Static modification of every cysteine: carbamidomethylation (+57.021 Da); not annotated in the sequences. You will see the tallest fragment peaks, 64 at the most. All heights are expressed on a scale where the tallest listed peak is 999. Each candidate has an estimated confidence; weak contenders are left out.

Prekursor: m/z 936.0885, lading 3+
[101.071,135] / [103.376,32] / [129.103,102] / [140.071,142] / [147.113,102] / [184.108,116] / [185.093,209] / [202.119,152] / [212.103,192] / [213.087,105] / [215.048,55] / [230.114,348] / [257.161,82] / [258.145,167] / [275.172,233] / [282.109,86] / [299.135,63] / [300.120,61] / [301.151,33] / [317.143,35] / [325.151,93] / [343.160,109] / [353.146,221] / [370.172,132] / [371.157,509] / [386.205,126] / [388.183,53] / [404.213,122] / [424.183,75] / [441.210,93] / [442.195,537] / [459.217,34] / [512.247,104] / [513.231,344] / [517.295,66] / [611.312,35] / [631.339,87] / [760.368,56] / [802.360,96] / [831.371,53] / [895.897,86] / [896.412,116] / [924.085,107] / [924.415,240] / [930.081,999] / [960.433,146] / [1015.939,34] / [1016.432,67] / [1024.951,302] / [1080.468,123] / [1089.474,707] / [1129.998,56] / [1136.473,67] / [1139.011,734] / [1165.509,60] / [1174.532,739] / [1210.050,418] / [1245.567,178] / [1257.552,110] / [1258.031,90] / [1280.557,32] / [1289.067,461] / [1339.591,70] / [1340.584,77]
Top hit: QTSAAAVEEEEEEEERQTENIEQK - 99%
Modified residues: none
Calculated monoisotopic mass: 2805.2424 Da
Error: +0.4 ppm
Explained intensity: 84%
Cleavages seen: 17 of 23
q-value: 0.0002
Source protein: Sister chromatid cohesion protein PDS5 homolog B (PDS5B, Q5F3U9)
Protein positions: 1316-1339
Order not shown by the fragments: E12-T18
Annotation: 147.113 y1 +K; 275.172 y2 +Q; 404.213 y3 +E; 517.295 y4 +I; 631.339 y5 +N; 760.368 y6 +E; 831.371 y13 2+; 895.897 y14 2+ +E; 960.433 y15 2+ +E; 1024.951 y16 2+ +E; 1089.474 y17 2+ +E; 1139.011 y18 2+ +V; 1174.532 y19 2+ +A; 1210.050 y20 2+ +A; 1245.567 y21 2+ +A; 1289.067 y22 2+ +S; 1339.591 y23 2+ +T; 230.114 b2 +QT; 317.143 b3 +S; 388.183 b4 +A; 459.217 b5 +A; 129.103 y1-H2O; 257.161 y2-H2O; 258.145 y2-NH3; 386.205 y3-H2O; 1015.939 y16-H2O 2+; 1016.432 y16-NH3 2+; 1080.468 y17-H2O 2+; 1129.998 y18-H2O 2+; 1165.509 y19-H2O 2+; 1280.557 y22-NH3 2+; 212.103 b2-H2O; 213.087 b2-NH3; 299.135 b3-H2O; 300.120 b3-NH3; 370.172 b4-H2O; 371.157 b4-NH3; 441.210 b5-H2O; 442.195 b5-NH3; 512.247 b6-H2O; 513.231 b6-NH3; 611.312 b7-H2O; 1136.473 b20-H2O 2+; 1257.552 b22-H2O 2+; 1258.031 b22-NH3 2+; 101.071 a1; 202.119 a2; 930.081 parent-H2O 3+; 301.151 int. SAAA

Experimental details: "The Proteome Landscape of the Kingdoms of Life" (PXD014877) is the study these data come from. A survey of the proteomes of about 100 taxonomically diverse organisms from all kingdoms of life (bacteria, archaea, protists, fungi, plants, animals), measured with one standardized workflow using a microstructured chromatography column. Eukaryotic digests were split into 8 high-pH reversed-phase fractions, while prokaryotes were measured as single runs. The data are used to compare proteome composition across species and to train peptide property prediction. Experimental condition: organism: Gallus gallus; fraction: high-pH fraction 7. The digestion used trypsin. The peptide ions were fragmented by HCD; the mass spectrometer was Q Exactive.